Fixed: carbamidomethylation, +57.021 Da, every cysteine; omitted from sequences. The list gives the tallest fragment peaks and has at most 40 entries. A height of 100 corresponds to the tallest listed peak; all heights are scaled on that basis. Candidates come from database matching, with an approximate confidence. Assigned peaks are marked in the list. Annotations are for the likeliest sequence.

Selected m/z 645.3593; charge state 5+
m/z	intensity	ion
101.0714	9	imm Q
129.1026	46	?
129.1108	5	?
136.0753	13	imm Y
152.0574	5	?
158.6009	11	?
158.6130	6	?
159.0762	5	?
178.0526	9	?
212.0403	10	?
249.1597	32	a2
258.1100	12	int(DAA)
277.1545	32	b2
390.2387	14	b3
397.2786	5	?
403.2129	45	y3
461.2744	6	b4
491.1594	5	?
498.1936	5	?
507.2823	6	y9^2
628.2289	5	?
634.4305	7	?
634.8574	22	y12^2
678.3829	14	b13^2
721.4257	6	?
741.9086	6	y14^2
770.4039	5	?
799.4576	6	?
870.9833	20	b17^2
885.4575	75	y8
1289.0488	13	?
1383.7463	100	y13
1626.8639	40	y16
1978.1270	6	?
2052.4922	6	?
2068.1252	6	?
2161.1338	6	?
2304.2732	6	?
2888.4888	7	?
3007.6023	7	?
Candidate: YILAPKGLKAGDQIQSGVDAAIKPGNTLPMR
Certainty: 0.90
Modified residues: none
Molecular formula: C143H240N40O42S
Error: +0.2 ppm
Source protein: Large ribosomal subunit protein uL2 (rplB, P60424)
Protein positions: 103-133
Protein's organism: Escherichia coli
Precursor neutral mass: 3221.760 Da

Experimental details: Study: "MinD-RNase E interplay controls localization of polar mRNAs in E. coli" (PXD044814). The sample derives from Escherichia coli. Cleaved with trypsin. Run on Q Exactive Plus. The peak lists were processed by MaxQuant, which moves fragments of known charge to their 1+ m/z.